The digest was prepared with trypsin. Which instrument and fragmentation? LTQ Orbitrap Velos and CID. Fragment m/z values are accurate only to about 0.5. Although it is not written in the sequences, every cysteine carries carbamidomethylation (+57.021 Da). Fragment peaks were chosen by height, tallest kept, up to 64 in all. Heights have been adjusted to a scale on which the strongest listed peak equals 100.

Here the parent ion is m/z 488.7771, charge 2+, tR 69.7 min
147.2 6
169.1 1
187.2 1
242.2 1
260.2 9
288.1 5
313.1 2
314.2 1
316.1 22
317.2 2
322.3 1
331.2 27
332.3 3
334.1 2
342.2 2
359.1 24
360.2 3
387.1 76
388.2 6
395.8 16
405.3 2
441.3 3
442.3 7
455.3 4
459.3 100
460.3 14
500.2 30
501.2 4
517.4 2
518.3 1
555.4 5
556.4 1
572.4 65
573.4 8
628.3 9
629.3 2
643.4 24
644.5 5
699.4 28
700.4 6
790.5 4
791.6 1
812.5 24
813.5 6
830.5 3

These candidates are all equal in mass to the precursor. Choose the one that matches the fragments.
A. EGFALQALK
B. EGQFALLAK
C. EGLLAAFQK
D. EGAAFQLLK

Option A, EGFALQALK. Matching the b and y ions to the spectrum gives 14 for A, 6 for B, 6 for C and 8 for D.

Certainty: almost certain, 99%
Assignments:
147.2: y1
260.2: y2
331.2: y3
459.3: y4
572.4: y5
643.4: y6
790.5: y7
395.8: y7^2+
441.3: y4-H2O
442.3: y4-NH3
555.4: y5-NH3
169.1: b2-H2O
316.1: b3-H2O
387.1: b4-H2O
500.2: b5-H2O
628.3: b6-H2O
699.4: b7-H2O
812.5: b8-H2O
388.2: b4-H2O iso1
460.3: y4 iso1
501.2: b5-H2O iso1
556.4: y5-NH3 iso1
573.4: y5 iso1
644.5: y6 iso1
791.6: y7 iso1